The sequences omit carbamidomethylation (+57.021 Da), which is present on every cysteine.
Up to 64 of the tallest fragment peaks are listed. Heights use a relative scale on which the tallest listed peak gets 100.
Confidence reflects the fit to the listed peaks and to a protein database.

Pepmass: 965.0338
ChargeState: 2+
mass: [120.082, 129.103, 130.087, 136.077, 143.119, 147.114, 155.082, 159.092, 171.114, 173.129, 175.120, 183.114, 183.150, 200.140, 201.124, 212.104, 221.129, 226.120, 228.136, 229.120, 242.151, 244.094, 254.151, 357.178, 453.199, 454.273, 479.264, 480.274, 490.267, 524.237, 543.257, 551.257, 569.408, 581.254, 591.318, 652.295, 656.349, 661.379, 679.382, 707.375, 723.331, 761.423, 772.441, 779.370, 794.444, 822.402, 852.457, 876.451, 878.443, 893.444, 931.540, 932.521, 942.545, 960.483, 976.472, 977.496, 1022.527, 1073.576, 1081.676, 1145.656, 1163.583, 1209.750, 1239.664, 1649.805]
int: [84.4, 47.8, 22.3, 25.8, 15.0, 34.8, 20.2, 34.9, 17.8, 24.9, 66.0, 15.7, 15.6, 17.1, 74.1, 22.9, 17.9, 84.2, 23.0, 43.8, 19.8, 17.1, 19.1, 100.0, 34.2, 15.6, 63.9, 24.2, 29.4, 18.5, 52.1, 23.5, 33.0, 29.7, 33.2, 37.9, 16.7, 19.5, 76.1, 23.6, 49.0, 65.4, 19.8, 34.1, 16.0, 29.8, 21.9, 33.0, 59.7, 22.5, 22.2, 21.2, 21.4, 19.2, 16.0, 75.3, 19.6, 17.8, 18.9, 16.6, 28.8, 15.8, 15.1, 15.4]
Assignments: y1 147.11, y5 569.41, y8 931.54, y10 1145.66, b2 229.12, b3 357.18, b4 543.26, b5 656.35, y1-18 129.10, y1-17 130.09, y10-64 1081.68, a2 201.12, immonium W 159.09
Interpretation: DIQWLQTITNM[Oxidation]PILVK [almost certain]
Mods: oxidation on M11
Calculated mass: 1928.0441 Da
Precursor mass error: +4.6 ppm
Explained intensity: 25%

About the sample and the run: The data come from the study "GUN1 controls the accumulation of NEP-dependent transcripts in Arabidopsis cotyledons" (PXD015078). Taxon: Arabidopsis thaliana. Recorded for this sample: strain: Col-0; genotype: wild type; material: seedlings (cotyledons); treatment: none (no lincomycin); time: 6 days after sowing; extract: soluble protein fraction. Protease used: trypsin. The mass spectrometer used for acquisition was Q Exactive.